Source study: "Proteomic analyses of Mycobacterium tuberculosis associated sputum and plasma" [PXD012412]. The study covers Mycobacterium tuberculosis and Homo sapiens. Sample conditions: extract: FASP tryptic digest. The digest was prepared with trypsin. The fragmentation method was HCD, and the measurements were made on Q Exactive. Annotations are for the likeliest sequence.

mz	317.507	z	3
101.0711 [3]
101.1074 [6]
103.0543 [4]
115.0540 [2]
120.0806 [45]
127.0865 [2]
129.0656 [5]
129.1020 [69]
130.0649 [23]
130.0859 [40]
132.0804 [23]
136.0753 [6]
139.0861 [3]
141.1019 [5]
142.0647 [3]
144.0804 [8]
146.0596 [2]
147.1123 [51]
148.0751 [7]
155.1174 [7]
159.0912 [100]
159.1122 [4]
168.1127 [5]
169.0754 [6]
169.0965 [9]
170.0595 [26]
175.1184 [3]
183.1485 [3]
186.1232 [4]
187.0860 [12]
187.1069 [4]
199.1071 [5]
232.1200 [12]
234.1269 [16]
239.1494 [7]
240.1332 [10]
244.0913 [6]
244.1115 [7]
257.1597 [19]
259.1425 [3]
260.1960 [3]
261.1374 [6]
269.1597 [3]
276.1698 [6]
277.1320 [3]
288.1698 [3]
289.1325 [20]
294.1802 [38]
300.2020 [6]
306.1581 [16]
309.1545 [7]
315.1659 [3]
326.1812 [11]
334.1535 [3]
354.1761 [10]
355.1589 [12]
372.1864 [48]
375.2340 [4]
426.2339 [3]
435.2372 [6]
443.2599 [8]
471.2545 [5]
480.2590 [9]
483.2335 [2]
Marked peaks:
- 147.1123: y1+
- 294.1802: y2+
- 480.2590: y3+
- 186.1232: b2+
- 257.1597: b3+
- 372.1864: b4+
- 471.2545: b5+
- 129.1020: y1-H2O+
- 130.0859: y1-NH3+
- 276.1698: y2-H2O+
- 232.1200: y3-NH3++
- 168.1127: b2-H2O+
- 169.0965: b2-NH3+
- 239.1494: b3-H2O+
- 240.1332: b3-NH3+
- 120.0806: b3-H2O++
- 354.1761: b4-H2O+
- 355.1589: b4-NH3+
- 101.1074: a1+
- 443.2599: a5+
- 101.0711: internal GA-CO
- 129.0656: internal GA
- 244.0913: internal GAD
- 306.1581: internal WF-CO
- 334.1535: internal WF
- 159.0912: W immonium
Candidate: KGADVWFK, confident, 99%
Modifications: none | Share of listed intensity explained: 68% | Bond coverage: 6 of 7 | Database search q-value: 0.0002 | Protein: Protein S100-A8 (S100A8, P05109) | Organism: Homo sapiens | Stretches of unproven order: K1-G2